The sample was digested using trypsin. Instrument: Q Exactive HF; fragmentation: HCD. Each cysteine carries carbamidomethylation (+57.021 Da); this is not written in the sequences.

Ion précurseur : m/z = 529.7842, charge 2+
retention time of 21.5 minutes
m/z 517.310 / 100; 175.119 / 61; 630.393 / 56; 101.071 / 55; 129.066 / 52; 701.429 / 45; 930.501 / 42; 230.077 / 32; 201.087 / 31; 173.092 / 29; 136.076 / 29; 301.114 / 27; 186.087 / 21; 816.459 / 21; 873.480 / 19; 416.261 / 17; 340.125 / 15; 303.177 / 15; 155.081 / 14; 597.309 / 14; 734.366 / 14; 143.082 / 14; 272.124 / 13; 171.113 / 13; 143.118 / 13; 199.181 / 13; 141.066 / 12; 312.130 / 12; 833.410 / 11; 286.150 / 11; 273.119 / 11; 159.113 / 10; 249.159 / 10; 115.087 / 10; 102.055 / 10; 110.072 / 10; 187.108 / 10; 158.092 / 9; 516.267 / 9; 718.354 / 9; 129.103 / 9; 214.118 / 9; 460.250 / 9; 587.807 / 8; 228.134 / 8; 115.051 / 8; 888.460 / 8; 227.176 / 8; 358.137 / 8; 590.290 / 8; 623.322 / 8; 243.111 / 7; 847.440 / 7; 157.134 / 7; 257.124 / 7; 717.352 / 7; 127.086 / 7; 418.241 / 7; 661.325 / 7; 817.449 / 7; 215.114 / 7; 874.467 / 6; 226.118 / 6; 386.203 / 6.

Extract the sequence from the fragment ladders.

From precursor m/z 529.7842 and charge 2+, the neutral mass comes to 1057.554 Da.

y ladder (C-terminus first), start = water + proton (19.018):
y1 175.119: +156.101 = R
y2 303.177: +128.058 = Q
y3 416.261: +113.084 = L/I
y4 517.310: +101.049 = T
y5 630.393: +113.083 = L/I
y6 701.429: +71.036 = A
y7 816.459: +115.030 = D
y8 873.480: +57.021 = G
y9 930.501: +57.021 = G
From the final y ion to the full peptide (MH+): 128.06 = tentatively Q, or A + G, order unknown

The b series goes from the N-terminus, and its starting value is a proton (1.007):
b? 129.066: +128.059 = tentatively Q, or A + G, order unknown
b? 186.087: +57.021 = G
b? 243.111: +57.024 = G
b? 358.137: +115.026 = D

The steps fix {128.059}GGDALTLQR, where a mass stands for residues that they leave open. Any L could be I.

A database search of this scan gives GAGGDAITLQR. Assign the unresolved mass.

The gap of 128.059 is GA, calculated 128.059.
Total: 1057.552 Da calculated, 1057.554 Da from the precursor.

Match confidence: 0.99
Peak annotations: y1 = 175.12, y2 = 303.18, y3 = 416.26, y4 = 517.31, y5 = 630.39, y6 = 701.43, y7 = 816.46, y8 = 873.48, y9 = 930.50, b2 = 129.07, b3 = 186.09, b4 = 243.11, b5 = 358.14, y2-NH3 = 286.15, b5-H2O = 340.13, a2 = 101.07, a3 = 158.09, a4 = 215.11, internal-GG = 115.05, internal-GGD = 230.08, internal-AGGD = 301.11